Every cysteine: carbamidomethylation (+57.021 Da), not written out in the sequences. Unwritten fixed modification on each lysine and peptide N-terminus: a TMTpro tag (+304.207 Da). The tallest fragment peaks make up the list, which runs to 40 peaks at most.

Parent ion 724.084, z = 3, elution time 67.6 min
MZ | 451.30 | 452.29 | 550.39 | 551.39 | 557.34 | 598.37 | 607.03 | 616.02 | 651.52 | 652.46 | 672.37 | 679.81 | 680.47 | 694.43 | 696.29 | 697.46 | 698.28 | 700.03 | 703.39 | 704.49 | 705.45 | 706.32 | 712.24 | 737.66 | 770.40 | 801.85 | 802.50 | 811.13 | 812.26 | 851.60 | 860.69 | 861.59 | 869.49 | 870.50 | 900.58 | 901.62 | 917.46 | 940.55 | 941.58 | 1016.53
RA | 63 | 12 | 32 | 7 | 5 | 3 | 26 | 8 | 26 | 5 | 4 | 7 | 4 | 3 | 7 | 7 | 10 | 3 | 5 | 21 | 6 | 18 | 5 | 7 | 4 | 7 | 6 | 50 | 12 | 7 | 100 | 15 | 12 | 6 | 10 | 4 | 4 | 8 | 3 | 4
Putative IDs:
* QASLPVSGSVAGDFVK [0.99]
Mods: only the fixed ones
Calculated monoisotopic mass: 2169.2291 Da
Bonds covered: 6 of 15
Taxon: Homo sapiens
Neutral mass: 2169.230 Da
What each peak is:
860.69 b15++
451.30 y1
811.13 b14++
550.39 y2
651.52 b11++
607.03 b10-H2O++
704.49 b4
869.49 y5
452.29 y1 M+1
900.58 b6
940.55 y6
616.02 b10++
551.39 y2 M+1
870.50 y5 M+1
705.45 b4 M+1
557.34 b9-H2O++
901.62 b6 M+1
941.58 y6 M+1

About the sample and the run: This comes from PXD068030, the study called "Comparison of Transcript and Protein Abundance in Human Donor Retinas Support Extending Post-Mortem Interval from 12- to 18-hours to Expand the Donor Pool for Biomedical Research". Organism of origin: Homo sapiens. Sample details: material: retina (macular punch inferior to fovea); mixed in multiplex: post-mortem interval 12 h and 18 h, 7 donors; fraction: high pH fraction 29% acetonitrile. Proteolysis was carried out with trypsin. Tandem mass spectra were obtained on Orbitrap Eclipse by means of CID fragmentation. Expect fragment mass errors of up to 0.5 m/z.